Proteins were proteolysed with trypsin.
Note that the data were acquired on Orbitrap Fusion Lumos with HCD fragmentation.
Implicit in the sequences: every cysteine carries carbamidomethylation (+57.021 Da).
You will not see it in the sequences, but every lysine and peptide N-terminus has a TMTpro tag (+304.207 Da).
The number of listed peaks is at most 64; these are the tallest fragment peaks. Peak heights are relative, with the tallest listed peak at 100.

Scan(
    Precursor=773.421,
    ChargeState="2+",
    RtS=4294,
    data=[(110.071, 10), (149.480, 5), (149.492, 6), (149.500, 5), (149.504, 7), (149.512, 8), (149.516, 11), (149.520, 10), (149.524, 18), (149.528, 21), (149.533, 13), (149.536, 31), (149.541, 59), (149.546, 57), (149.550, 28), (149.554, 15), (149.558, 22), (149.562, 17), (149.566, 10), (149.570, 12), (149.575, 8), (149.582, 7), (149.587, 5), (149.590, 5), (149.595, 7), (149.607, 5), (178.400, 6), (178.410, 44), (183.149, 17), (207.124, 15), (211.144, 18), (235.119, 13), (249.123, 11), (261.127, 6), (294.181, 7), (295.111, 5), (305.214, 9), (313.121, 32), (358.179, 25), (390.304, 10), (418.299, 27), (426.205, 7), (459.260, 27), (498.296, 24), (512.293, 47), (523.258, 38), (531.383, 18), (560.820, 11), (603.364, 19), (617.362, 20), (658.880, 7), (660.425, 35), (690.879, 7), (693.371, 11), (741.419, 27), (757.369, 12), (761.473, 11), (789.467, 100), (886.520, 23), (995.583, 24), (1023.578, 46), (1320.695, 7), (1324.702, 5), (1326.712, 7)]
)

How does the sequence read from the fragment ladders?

Precursor m/z 773.421 at 2+ works out to 1544.827 Da neutral mass.

For the y series, read from the C-terminus and start from water plus a proton (19.018):
y2 313.121: +294.103 = a gap consistent with F + M(+15.99), or M + Y
y3 426.205: +113.084 = L/I
y4 523.258: +97.053 = P
y6 757.369: +234.111 = a gap consistent with A + Y, or F + S, or H + P
Delta (MH+ - last y): 788.47 = an open gap

Take a proton (1.007) as the start and read the b series from the N-terminus:
b1 418.299: +417.292 = L/I with the terminal +304.21
b2 531.383: +113.084 = L/I
b3 660.425: +129.042 = E
b4 789.467: +129.042 = E
b5 886.520: +97.053 = P
b6 1023.578: +137.058 = H

The steps fix LLEEPHPL[294.103 Da], where a mass stands for residues that they leave open. Read L as L or I.

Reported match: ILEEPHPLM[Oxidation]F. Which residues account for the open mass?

294.103 Da is M[Oxidation]F, whose residues add up to 294.104.
Whole peptide: calculated 1544.823 Da, measured 1544.827.

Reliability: 0.99
Ion assignments:
110.071 H immonium
249.123 y2-CH4SO+
295.111 y2-H2O+
305.214 whole tag
313.121 y2+
358.179 int PLM[Oxidation]
390.304 a1+
418.299 b1+
426.205 y3+
459.260 y4-CH4SO+
512.293 b6++
523.258 y4+
531.383 b2+
560.820 b7++
617.362 b8++
660.425 b3+
690.879 b9++
693.371 y6-CH4SO+
741.419 parent-CH4SO++
757.369 y6+
761.473 a4+
789.467 b4+
886.520 b5+
995.583 a6+
1023.578 b6+